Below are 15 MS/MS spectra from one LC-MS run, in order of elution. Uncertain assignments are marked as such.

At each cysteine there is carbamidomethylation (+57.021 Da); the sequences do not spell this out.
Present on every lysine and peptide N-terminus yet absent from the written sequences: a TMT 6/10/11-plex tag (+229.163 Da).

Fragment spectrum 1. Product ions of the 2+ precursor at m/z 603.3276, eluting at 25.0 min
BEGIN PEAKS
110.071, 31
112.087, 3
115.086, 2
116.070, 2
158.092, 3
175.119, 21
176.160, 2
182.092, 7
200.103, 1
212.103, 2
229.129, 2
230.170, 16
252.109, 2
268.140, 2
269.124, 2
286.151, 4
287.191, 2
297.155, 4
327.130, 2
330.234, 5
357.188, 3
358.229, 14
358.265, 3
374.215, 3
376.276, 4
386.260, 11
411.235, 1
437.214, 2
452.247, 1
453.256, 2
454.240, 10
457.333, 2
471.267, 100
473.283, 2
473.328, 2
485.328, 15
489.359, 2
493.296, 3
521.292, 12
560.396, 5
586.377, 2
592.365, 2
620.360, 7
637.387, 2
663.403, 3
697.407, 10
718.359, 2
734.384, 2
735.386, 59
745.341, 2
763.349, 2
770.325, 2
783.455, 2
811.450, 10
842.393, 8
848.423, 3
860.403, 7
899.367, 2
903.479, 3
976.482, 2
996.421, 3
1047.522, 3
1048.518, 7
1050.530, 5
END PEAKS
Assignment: QYVDPAQR (confidence 99%)
Modifications: only the fixed ones; Chemical formula: C50[13C]4H85N14[15N]O16; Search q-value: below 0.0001; Species: Mus musculus; Measured neutral mass: 1204.641 Da
Explained peaks: 112.087 [imm. R-NH3], 158.092 [y1-NH3], 175.119 [y1], 200.103 [int AQ], 230.170 [intact tag], 286.151 [y2-NH3], 297.155 [int PAQ], 330.234 [a1], 357.188 [y3-NH3], 358.229 [b1], 374.215 [y3], 453.256 [y4-H2O], 454.240 [y4-NH3], 471.267 [y4], 493.296 [a2], 521.292 [b2], 592.365 [a3], 620.360 [b3], 718.359 [b4-NH3], 735.386 [b4], 848.423 [y7], 903.479 [b6]

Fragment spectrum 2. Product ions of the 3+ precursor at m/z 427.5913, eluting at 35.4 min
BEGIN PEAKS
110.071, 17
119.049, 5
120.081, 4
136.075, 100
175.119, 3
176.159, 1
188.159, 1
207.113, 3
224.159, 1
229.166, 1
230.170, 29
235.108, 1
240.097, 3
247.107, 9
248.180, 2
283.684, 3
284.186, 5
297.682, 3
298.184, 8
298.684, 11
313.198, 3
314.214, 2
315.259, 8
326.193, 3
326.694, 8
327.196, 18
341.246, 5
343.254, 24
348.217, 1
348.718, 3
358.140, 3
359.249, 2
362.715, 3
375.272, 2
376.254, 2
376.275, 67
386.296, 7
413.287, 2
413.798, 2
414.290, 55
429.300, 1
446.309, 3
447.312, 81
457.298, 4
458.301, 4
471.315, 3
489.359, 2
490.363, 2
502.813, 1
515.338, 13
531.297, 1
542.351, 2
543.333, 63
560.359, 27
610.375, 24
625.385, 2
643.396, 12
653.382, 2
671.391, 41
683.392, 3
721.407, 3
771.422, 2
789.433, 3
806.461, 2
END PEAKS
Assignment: LAEQYAK (confidence 98%)
Modifications: only the fixed ones; Chemical formula: C53[13C]8H99N11[15N]2O16; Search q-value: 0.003; Species: Mus musculus; Measured neutral mass: 1279.752 Da
Explained peaks: 136.075 [imm. Y], 207.113 [int YA-CO], 224.159 [y2(2+)], 230.170 [intact tag], 235.108 [int YA], 315.259 [a1], 343.254 [b1], 359.249 [y1-NH3], 376.275 [y1], 386.296 [a2], 414.290 [b2], 429.300 [y2-H2O], 447.312 [y2], 515.338 [a3], 543.333 [b3], 610.375 [y3], 643.396 [a4], 653.382 [b4-H2O], 671.391 [b4], 721.407 [y4-NH3]

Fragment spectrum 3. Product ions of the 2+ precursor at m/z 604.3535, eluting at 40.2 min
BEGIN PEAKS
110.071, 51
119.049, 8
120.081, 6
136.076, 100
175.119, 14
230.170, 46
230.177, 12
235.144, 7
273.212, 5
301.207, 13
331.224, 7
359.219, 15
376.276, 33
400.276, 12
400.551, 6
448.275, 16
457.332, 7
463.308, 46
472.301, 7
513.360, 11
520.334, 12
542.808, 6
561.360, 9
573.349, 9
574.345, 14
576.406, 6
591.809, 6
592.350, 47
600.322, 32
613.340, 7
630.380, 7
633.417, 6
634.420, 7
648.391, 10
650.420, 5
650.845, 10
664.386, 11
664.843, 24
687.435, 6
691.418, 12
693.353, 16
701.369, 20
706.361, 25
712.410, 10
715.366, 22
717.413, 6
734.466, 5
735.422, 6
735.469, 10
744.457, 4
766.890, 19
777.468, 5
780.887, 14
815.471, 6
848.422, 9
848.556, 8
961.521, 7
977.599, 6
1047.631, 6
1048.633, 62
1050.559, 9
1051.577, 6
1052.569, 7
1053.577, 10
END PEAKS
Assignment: YTIGLGQAR (confidence 80%)
Measured neutral mass: 1206.692 Da
Explained peaks: 136.076 [imm. Y], 175.119 [y1], 230.170 [intact tag], 664.386 [b4], 777.468 [b5], 815.471 [y8]

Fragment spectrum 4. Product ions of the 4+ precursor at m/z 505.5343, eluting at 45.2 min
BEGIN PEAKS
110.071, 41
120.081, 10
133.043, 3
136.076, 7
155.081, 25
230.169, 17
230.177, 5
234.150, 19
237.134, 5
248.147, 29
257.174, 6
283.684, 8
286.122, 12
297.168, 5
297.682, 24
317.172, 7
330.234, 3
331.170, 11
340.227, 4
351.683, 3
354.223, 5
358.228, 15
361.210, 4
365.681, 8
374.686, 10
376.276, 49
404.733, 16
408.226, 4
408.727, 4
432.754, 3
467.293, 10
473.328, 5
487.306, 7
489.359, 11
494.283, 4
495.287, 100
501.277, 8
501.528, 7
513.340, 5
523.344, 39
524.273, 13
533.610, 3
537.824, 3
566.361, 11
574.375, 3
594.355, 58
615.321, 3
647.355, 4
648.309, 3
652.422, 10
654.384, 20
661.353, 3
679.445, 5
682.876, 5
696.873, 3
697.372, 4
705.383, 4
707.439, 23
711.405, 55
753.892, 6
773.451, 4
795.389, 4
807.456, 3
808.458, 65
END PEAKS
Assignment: LMSFRPICSANHK (confidence 90%)
Modifications: only the fixed ones; Chemical formula: C83[13C]8H149N23[15N]2O22S2; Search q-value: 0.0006; Species: Mus musculus; Measured neutral mass: 2018.108 Da
Explained peaks: 110.071 [imm. H], 120.081 [imm. F], 133.043 [imm. C(cam)], 257.174 [y2(2+)], 376.276 [y1], 432.754 [b5(2+)], 501.277 [parent-NH3(4+)], 501.528 [parent-NH3(4+) M+1], 513.340 [y2], 537.824 [b7(2+)], 647.355 [y9-H2O(2+)], 661.353 [b9(2+)], 696.873 [b10(2+)], 697.372 [b10(2+) M+1], 753.892 [b11(2+)]
Probable co-eluting peptide: QHVIPGMFK, 3+, precursor 505.64. Ions: 495.287 [b2], 523.344 [y2], 594.355 [b3], 654.384 [y3], 707.439 [b4], 711.405 [y4], 808.458 [y5]

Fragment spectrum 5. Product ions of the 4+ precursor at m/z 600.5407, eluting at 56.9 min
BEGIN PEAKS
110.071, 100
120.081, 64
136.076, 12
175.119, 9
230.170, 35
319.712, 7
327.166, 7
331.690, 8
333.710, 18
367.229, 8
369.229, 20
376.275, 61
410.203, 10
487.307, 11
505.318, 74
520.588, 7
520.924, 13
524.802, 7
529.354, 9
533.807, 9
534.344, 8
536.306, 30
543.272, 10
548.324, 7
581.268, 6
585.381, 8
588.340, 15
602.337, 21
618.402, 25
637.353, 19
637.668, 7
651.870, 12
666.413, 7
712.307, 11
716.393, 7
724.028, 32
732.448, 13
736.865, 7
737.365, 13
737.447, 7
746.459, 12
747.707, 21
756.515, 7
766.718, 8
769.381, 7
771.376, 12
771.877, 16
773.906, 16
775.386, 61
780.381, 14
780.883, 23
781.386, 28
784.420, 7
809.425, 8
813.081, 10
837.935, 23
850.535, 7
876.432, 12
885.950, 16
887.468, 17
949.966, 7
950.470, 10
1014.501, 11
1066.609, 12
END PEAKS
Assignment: IELFHYQDGAFHMQYDR (confidence 90%)
Modifications: only the fixed ones; Chemical formula: C107[13C]4H156N27[15N]O30S; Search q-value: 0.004; Species: Mus musculus; Measured neutral mass: 2398.134 Da
Explained peaks: 110.071 [imm. H], 120.081 [imm. F], 136.076 [imm. Y], 175.119 [y1], 230.170 [intact tag], 581.268 [y4], 585.381 [b3], 712.307 [y5], 732.448 [b4]

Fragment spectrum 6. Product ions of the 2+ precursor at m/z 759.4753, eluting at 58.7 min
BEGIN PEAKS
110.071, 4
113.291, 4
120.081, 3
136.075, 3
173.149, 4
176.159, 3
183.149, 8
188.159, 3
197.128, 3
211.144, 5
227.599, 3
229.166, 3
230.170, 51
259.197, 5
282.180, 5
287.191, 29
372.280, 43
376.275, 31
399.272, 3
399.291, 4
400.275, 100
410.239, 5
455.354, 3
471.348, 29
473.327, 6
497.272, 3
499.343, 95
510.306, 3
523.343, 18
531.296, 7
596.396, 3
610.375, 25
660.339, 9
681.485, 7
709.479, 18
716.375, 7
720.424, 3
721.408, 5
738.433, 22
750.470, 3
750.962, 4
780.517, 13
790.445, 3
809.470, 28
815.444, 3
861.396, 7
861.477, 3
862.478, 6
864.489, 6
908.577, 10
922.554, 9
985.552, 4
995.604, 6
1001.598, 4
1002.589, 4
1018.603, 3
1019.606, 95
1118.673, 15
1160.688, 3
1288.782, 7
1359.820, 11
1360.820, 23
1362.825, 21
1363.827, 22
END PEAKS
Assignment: GIVPLAQSFK (confidence 99%)
Modifications: only the fixed ones; Chemical formula: C66[13C]8H122N14[15N]2O17; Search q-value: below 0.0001; Measured neutral mass: 1516.936 Da
Explained peaks: 120.081 [imm. F], 183.149 [int PL-CO], 197.128 [int VP], 211.144 [int PL], 230.170 [intact tag], 259.197 [a1], 282.180 [int PLA], 287.191 [b1], 372.280 [a2], 376.275 [y1], 400.275 [b2], 410.239 [int PLAQ], 471.348 [a3], 497.272 [int PLAQS], 499.343 [b3], 510.306 [y7(2+)], 523.343 [y2], 596.396 [b4], 610.375 [y3], 681.485 [a5], 709.479 [b5], 720.424 [y4-H2O], 721.408 [y4-NH3], 738.433 [y4], 750.470 [parent-H2O(2+)], 750.962 [parent-NH3(2+)], 780.517 [b6], 809.470 [y5], 908.577 [b7], 922.554 [y6], 995.604 [b8], 1001.598 [y7-H2O], 1002.589 [y7-NH3], 1019.606 [y7], 1118.673 [y8]

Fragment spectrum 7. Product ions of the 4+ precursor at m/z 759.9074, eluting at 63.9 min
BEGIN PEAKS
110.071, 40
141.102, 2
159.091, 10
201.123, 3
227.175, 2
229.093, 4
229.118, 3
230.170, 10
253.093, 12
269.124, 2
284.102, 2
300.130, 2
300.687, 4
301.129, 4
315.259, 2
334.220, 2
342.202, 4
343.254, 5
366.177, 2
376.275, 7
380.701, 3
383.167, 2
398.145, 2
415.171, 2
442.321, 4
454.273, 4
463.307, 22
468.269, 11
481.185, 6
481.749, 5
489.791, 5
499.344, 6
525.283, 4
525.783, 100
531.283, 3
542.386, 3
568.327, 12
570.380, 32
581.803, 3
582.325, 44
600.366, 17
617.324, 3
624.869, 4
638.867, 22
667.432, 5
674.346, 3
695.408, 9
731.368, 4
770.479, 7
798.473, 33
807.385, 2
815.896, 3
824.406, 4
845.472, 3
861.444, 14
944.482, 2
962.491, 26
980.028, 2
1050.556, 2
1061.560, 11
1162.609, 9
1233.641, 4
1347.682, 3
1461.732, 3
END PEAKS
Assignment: IVGAPMHDLLLWNNATVTTCHSK (confidence 99%)
Modifications: only the fixed ones; Chemical formula: C129[13C]8H220N34[15N]2O37S2; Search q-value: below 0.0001; Species: Mus musculus; Measured neutral mass: 3035.600 Da
Explained peaks: 110.071 [imm. H], 159.091 [imm. W], 201.123 [int TV], 227.175 [int LL], 229.093 [int NN], 229.118 [int DL], 230.170 [intact tag], 253.093 [int HD], 300.130 [int NNA], 300.687 [y3(2+)], 301.129 [int WN], 315.259 [a1], 342.202 [int DLL], 343.254 [b1], 366.177 [int HDL], 376.275 [y1], 380.701 [y4(2+)], 415.171 [int WNN], 442.321 [b2], 463.307 [y2], 468.269 [b7(2+)], 481.185 [int PMHD], 481.749 [y6(2+)], 499.344 [b3], 525.783 [b8(2+)], 531.283 [y7(2+)], 542.386 [a4], 570.380 [b4], 581.803 [y8(2+)], 582.325 [b9(2+)], 600.366 [y3], 617.324 [y9(2+)], 638.867 [b10(2+)], 667.432 [b5], 674.346 [y10(2+)], 695.408 [b11(2+)], 731.368 [y11(2+)], 770.479 [a6], 798.473 [b6], 815.896 [y12-NH3(2+)], 824.406 [y12(2+)], 845.472 [b13(2+)], 861.444 [y5], 944.482 [y6-H2O], 962.491 [y6], 980.028 [b16-NH3(2+)], 1050.556 [b8], 1061.560 [y7], 1162.609 [y8], 1233.641 [y9], 1347.682 [y10], 1461.732 [y11]

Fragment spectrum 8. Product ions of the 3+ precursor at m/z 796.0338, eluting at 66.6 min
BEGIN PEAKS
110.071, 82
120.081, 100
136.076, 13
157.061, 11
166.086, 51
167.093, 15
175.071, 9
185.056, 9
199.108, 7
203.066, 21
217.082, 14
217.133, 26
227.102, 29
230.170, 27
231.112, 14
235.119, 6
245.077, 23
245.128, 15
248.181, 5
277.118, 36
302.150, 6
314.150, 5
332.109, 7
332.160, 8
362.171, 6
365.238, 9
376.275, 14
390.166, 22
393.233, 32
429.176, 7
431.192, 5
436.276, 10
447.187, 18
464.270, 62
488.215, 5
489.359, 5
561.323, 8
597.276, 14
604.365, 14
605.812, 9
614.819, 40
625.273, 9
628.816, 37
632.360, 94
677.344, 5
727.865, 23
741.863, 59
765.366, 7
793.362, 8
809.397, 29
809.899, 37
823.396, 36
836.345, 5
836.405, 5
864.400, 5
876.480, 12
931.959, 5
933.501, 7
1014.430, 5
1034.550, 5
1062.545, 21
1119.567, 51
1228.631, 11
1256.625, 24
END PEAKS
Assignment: YAPAPFGEGHPEYPFSDEF (confidence 99%)
Modifications: only the fixed ones; Chemical formula: C111[13C]4H149N22[15N]O33; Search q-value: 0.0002; Species: Mus musculus; Measured neutral mass: 2385.080 Da
Explained peaks: 110.071 [imm. H], 120.081 [imm. F], 136.076 [imm. Y], 166.086 [y1], 175.071 [int SD-CO], 185.056 [int SD-H2O], 199.108 [int PE-CO], 203.066 [int SD], 217.082 [int DE-CO], 217.133 [int PF-CO], 227.102 [int PE], 230.170 [intact tag], 235.119 [int HP], 245.077 [int DE], 245.128 [int PF], 277.118 [y2-H2O], 302.150 [int PFG], 314.150 [int PFS-H2O], 332.109 [int SDE], 332.160 [int PFS], 365.238 [a1], 390.166 [int PEY], 393.233 [b1], 431.192 [int PFGE], 436.276 [a2], 447.187 [int PFSD], 464.270 [b2], 488.215 [int PFGEG], 561.323 [b3], 604.365 [a4], 625.273 [int PFGEGH], 628.816 [b10(2+)], 632.360 [b4], 677.344 [b11(2+)], 741.863 [b12(2+)], 823.396 [b13(2+)], 876.480 [b6], 933.501 [b7], 1034.550 [a8], 1062.545 [b8], 1119.567 [b9], 1228.631 [a10], 1256.625 [b10]

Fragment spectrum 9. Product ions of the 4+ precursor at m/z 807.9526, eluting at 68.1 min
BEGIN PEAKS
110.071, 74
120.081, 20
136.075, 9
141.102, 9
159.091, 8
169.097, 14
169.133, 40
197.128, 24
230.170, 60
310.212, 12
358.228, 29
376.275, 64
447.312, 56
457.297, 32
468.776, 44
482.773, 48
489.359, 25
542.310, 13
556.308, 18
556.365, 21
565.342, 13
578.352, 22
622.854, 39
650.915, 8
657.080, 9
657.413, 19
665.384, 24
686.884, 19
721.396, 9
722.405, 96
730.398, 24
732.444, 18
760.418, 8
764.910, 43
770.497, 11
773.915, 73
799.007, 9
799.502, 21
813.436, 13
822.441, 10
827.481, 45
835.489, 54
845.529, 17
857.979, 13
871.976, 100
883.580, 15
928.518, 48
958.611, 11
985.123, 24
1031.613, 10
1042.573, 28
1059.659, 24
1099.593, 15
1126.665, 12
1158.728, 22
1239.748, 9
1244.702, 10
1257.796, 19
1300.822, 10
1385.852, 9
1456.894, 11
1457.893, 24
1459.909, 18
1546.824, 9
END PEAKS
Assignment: EKQWVDQSSPVLLDNPVLGSMAK (confidence 99%)
Modifications: only the fixed ones; Chemical formula: C136[13C]12H241N32[15N]3O42S; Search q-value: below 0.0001; Species: Mus musculus; Measured neutral mass: 3227.781 Da
Explained peaks: 159.091 [imm. W], 169.133 [int PV-CO], 197.128 [int PV], 230.170 [intact tag], 310.212 [int PVL], 376.275 [y1], 447.312 [y2], 565.342 [b5(2+)], 578.352 [y3], 622.854 [b6(2+)], 665.384 [y4], 686.884 [b7(2+)], 721.396 [b8-H2O(2+)], 722.405 [y5], 730.398 [b8(2+)], 764.910 [b9-H2O(2+)], 773.915 [b9(2+)], 813.436 [b10-H2O(2+)], 822.441 [b10(2+)], 835.489 [y6], 871.976 [b11(2+)], 928.518 [b12(2+)], 1031.613 [y8], 1042.573 [b14(2+)], 1099.593 [b15(2+)], 1244.702 [b6], 1546.824 [b9]
Probable co-eluting peptide: QVVTLLNELK, 2+, precursor 808.01. Ions: 457.297 [b2], 489.359 [y2], 556.365 [b3], 657.413 [b4], 732.444 [y4], 770.497 [b5], 845.529 [y5], 883.580 [b6], 958.611 [y6], 1059.659 [y7], 1126.665 [b8], 1158.728 [y8], 1239.748 [b9], 1257.796 [y9]

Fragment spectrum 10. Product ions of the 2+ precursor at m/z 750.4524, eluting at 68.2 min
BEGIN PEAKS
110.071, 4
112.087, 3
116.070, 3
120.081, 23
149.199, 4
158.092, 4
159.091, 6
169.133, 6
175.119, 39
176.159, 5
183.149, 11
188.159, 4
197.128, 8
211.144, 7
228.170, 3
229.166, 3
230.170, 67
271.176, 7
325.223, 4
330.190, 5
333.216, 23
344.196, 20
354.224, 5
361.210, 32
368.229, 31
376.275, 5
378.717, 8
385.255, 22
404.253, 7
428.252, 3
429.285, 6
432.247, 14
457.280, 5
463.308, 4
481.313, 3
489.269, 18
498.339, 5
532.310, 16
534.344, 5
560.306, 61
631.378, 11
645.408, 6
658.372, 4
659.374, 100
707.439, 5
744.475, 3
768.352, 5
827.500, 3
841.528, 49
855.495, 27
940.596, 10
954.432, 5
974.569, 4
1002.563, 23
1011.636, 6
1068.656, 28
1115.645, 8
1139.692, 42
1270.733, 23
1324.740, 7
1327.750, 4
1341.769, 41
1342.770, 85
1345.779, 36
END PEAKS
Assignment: MAGAVPVFIPLR (confidence 99%)
Modifications: only the fixed ones; Chemical formula: C68[13C]4H119N16[15N]O15S; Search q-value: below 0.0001; Species: Mus musculus; Measured neutral mass: 1498.890 Da
Explained peaks: 112.087 [imm. R-NH3], 120.081 [imm. F], 158.092 [y1-NH3], 169.133 [int VP-CO], 175.119 [y1], 183.149 [int IP-CO], 197.128 [int VP], 211.144 [int IP], 230.170 [intact tag], 271.176 [y2-NH3], 333.216 [a1], 344.196 [int PVF], 361.210 [b1], 368.229 [y3-NH3], 385.255 [y3], 404.253 [a2], 432.247 [b2], 457.280 [int PVFI], 481.313 [y4-NH3], 489.269 [b3], 498.339 [y4], 532.310 [a4], 560.306 [b4], 631.378 [a5], 645.408 [y5], 659.374 [b5], 744.475 [y6], 827.500 [a7], 841.528 [y7], 855.495 [b7], 940.596 [y8], 974.569 [a8], 1002.563 [b8], 1011.636 [y9], 1068.656 [y10], 1115.645 [b9], 1139.692 [y11]

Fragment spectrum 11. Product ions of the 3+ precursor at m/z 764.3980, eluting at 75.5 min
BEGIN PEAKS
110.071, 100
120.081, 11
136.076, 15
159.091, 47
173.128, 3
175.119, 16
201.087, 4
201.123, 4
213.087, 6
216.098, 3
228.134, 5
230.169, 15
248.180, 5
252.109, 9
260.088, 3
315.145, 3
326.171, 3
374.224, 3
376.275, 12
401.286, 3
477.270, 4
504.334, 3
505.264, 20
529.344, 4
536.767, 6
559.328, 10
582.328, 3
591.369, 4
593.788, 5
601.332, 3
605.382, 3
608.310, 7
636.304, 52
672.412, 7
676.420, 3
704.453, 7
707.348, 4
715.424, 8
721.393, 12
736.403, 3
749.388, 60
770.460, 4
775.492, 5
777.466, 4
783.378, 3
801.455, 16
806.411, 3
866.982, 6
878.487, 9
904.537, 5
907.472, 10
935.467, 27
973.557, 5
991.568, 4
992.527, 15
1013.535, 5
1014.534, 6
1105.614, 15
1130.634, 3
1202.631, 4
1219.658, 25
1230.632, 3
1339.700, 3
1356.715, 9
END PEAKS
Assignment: GSMMLWHNLNYWQLLR (confidence 99%)
Modifications: only the fixed ones; Chemical formula: C103[13C]4H160N27[15N]O24S2; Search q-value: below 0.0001; Species: Mus musculus; Measured neutral mass: 2290.172 Da
Explained peaks: 110.071 [imm. H], 136.076 [imm. Y], 159.091 [imm. W], 175.119 [y1], 228.134 [int NL], 230.169 [intact tag], 252.109 [int HN], 315.145 [int WQ], 374.224 [b2], 401.286 [y3], 477.270 [a3], 505.264 [b3], 529.344 [y4], 536.767 [b7(2+)], 593.788 [b8(2+)], 608.310 [a4], 636.304 [b4], 707.348 [b10(2+)], 715.424 [y5], 721.393 [a5], 749.388 [b5], 878.487 [y6], 907.472 [a6], 935.467 [b6], 992.527 [y7], 1105.614 [y8], 1202.631 [y9-NH3], 1219.658 [y9], 1339.700 [y10-NH3], 1356.715 [y10]

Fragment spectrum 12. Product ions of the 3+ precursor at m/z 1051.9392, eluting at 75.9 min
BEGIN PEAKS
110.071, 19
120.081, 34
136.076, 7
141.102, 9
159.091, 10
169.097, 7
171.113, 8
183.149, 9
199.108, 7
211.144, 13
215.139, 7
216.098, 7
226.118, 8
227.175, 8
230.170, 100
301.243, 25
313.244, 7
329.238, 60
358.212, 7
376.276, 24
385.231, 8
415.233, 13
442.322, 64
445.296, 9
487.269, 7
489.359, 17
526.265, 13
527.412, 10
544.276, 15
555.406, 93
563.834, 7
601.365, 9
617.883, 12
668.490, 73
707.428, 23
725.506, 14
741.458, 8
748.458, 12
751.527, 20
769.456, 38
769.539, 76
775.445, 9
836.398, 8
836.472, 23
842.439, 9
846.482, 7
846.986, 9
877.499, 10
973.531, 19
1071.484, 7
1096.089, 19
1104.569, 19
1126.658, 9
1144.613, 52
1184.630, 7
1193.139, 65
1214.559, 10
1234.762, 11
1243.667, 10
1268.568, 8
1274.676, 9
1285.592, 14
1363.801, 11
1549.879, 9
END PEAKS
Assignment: VILITPPPLCEAAWEKECVLK (confidence 99%)
Modifications: only the fixed ones; Chemical formula: C137[13C]12H244N29[15N]3O37S2; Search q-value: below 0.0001; Species: Mus musculus; Measured neutral mass: 3152.796 Da
Explained peaks: 159.091 [imm. W], 171.113 [int TP-CO], 183.149 [int PL-CO], 199.108 [int TP], 211.144 [int PL], 215.139 [int IT], 227.175 [int IL], 230.170 [intact tag], 301.243 [a1], 329.238 [b1], 376.276 [y1], 442.322 [b2], 489.359 [y2], 527.412 [a3], 555.406 [b3], 617.883 [y6(2+)], 668.490 [b4], 748.458 [y4], 751.527 [b5-H2O], 769.539 [b5], 775.445 [y8(2+)], 846.482 [y10(2+)], 846.986 [y10(2+) M+1], 877.499 [y5], 1096.089 [y14(2+)], 1144.613 [y15(2+)], 1184.630 [y16-NH3(2+)], 1193.139 [y16(2+)], 1234.762 [y6], 1243.667 [y17(2+)], 1363.801 [y7], 1549.879 [y8]

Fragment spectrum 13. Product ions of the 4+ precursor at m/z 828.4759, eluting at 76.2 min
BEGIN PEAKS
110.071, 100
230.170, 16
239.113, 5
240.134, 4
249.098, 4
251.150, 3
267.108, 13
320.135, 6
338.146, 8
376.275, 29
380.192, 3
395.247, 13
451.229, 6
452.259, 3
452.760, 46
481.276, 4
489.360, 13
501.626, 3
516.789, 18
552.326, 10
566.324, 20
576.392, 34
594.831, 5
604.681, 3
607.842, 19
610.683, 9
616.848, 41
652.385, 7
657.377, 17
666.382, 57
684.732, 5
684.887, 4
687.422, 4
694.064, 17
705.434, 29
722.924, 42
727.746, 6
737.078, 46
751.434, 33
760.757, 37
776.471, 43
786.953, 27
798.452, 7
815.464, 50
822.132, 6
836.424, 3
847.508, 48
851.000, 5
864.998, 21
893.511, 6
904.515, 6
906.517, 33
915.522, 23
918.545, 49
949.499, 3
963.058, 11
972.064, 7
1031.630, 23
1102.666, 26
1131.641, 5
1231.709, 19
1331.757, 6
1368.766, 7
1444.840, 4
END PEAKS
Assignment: SKDDQVTVIGAGVTLHEALAAAESLK (confidence 99%)
Modifications: only the fixed ones; Chemical formula: C137[13C]12H251N34[15N]3O46; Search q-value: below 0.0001; Species: Mus musculus; Measured neutral mass: 3309.874 Da
Explained peaks: 110.071 [imm. H], 230.170 [intact tag], 239.113 [int HE-CO], 249.098 [int HE-H2O], 251.150 [int LH], 267.108 [int HE], 320.135 [int HEA-H2O], 338.146 [int HEA], 376.275 [y1], 380.192 [int LHE], 395.247 [b3(2+)], 451.229 [int LHEA], 452.760 [b4(2+)], 489.360 [y2], 516.789 [b5(2+)], 566.324 [b6(2+)], 576.392 [y3], 607.842 [b7-H2O(2+)], 616.848 [b7(2+)], 657.377 [b8-H2O(2+)], 666.382 [b8(2+)], 684.887 [y11(2+)], 687.422 [y4-H2O], 694.064 [b16(3+)], 705.434 [y4], 722.924 [b9(2+)], 737.078 [b17(3+)], 751.434 [b10(2+)], 760.757 [b18(3+)], 776.471 [y5], 786.953 [b11(2+)], 798.452 [b19(3+)], 815.464 [b12(2+)], 822.132 [b20(3+)], 847.508 [y6], 864.998 [b13(2+)], 904.515 [b4], 906.517 [b14-H2O(2+)], 915.522 [b14(2+)], 918.545 [y7], 963.058 [b15-H2O(2+)], 972.064 [b15(2+)], 1031.630 [y8], 1102.666 [y9], 1131.641 [b6], 1231.709 [y10], 1331.757 [b8], 1368.766 [y11], 1444.840 [b9]

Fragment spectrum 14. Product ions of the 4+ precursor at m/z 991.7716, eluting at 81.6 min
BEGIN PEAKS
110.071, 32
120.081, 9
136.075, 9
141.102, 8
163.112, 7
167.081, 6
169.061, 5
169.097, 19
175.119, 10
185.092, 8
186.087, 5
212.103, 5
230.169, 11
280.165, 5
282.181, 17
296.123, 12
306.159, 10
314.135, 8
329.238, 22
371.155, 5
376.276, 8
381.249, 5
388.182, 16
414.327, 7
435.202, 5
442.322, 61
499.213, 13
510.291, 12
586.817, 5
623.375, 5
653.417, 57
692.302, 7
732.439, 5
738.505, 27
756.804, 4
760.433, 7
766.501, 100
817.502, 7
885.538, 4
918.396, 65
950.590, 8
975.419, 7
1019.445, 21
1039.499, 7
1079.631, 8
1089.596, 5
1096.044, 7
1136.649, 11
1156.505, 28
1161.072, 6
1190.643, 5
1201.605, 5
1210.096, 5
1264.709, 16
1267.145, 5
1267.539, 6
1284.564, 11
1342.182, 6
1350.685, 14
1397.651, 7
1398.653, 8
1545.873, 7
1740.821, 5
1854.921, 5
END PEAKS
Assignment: VIPNLPSEGQPALVEIHSLETLLQHTPEQEEMR (confidence 99%)
Modifications: only the fixed ones; Chemical formula: C171[13C]4H284N45[15N]O56S; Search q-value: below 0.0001; Species: Mus musculus; Measured neutral mass: 3963.057 Da
Explained peaks: 110.071 [imm. H], 141.102 [int PA-CO], 167.081 [int PS-H2O], 169.097 [int PA], 175.119 [y1], 185.092 [int PS], 186.087 [int GQ], 212.103 [int PN], 230.169 [intact tag], 282.181 [int PAL], 296.123 [int PSE-H2O], 306.159 [y2], 314.135 [int PSE], 329.238 [b1], 371.155 [int PSEG], 381.249 [int PALV], 414.327 [a2], 435.202 [y3], 442.322 [b2], 499.213 [int PSEGQ], 510.291 [int PALVE], 623.375 [int PALVEI], 653.417 [b4], 692.302 [y5], 738.505 [a5], 766.501 [b5], 918.396 [y7], 950.590 [b7], 1019.445 [y8], 1039.499 [y17(2+)], 1079.631 [b8], 1096.044 [y18(2+)], 1136.649 [b9], 1156.505 [y9], 1210.096 [y20(2+)], 1264.709 [b10], 1267.539 [y10-NH3], 1284.564 [y10], 1342.182 [y23-NH3(2+)], 1350.685 [y23(2+)], 1397.651 [y11], 1398.653 [y11 M+1], 1545.873 [b13], 1740.821 [y14]

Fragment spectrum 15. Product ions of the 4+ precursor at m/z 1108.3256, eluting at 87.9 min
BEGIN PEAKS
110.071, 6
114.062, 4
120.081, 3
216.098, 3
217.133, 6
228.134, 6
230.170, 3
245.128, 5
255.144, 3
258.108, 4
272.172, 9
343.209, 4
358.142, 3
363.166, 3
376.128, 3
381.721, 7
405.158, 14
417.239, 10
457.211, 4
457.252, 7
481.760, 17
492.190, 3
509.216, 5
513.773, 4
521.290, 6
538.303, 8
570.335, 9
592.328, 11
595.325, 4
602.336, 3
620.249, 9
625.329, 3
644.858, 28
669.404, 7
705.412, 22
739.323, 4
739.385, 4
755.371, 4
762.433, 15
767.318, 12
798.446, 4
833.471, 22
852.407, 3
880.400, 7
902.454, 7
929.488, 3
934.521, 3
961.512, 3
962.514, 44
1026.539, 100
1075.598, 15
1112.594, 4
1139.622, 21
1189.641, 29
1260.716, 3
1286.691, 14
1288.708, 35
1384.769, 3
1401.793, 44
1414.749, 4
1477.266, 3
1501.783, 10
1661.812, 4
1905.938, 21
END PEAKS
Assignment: LSGDWNPLHIDPDFASVAGFEKPILHGLCTFGFSAR (confidence 60%)
Measured neutral mass: 4429.273 Da
Explained peaks: 110.071 [imm. H], 120.081 [imm. F], 230.170 [intact tag], 602.336 [b4], 625.329 [b9(2+)], 739.385 [b11(2+)], 902.454 [b6], 1112.594 [b8], 1477.266 [y25(2+)]

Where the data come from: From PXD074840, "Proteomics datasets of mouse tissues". The sample under study is from Mus musculus. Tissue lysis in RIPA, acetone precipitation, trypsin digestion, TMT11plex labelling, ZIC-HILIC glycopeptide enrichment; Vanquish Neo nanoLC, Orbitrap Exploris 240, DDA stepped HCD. Recorded for this sample: strain: C57BL/6N; sex: male and female mixed in TMT set. Protein digestion was performed with trypsin. For these measurements the instrument was Orbitrap Exploris 240 and fragmentation was done by HCD.